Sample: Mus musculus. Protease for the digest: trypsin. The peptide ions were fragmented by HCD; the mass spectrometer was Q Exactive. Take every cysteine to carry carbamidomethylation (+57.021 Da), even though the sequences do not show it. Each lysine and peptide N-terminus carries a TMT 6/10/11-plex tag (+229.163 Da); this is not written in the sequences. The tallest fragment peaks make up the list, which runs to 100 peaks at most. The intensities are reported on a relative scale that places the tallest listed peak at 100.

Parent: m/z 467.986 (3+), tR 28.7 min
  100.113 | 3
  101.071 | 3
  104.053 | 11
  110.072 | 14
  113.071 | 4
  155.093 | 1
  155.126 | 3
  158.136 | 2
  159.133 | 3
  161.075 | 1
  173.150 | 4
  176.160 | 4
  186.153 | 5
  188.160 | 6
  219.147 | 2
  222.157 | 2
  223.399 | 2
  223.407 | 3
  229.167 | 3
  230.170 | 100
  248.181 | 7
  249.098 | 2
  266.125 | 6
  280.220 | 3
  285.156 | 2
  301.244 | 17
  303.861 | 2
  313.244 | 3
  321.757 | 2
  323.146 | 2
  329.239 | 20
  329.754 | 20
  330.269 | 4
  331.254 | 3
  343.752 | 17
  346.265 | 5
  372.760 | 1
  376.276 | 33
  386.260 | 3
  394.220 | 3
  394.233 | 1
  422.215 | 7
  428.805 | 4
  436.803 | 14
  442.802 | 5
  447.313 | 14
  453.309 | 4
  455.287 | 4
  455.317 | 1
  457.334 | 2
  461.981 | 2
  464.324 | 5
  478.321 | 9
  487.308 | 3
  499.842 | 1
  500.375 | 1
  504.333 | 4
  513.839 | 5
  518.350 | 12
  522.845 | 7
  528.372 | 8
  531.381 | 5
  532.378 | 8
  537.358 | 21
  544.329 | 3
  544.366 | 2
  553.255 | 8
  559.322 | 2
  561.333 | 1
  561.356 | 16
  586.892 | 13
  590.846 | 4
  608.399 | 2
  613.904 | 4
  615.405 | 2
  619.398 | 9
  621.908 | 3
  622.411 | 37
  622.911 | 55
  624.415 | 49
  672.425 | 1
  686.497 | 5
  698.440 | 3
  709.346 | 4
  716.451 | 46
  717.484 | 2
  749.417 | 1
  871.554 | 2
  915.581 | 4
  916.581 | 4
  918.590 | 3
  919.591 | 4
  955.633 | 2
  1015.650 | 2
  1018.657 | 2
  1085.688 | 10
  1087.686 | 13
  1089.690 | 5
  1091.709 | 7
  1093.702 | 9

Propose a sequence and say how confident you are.
1) VKPTAAK, 0.99

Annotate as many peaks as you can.
whole tag at 230.170; a1 at 301.244; b1 at 329.239; b2 2+ at 343.752; y1 at 376.276; b4 2+ at 442.802; y2 at 447.313; precursor-H2O 3+ at 461.981; b5 2+ at 478.321; b6 2+ at 513.839; y3 at 518.350; y6 2+ at 537.358; y4 at 619.398; b2 at 686.497; y5-H2O at 698.440; y5 at 716.451; b5 at 955.633

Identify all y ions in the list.
y1, y2, y3, y4, y5 and y6.

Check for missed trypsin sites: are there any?
Zero.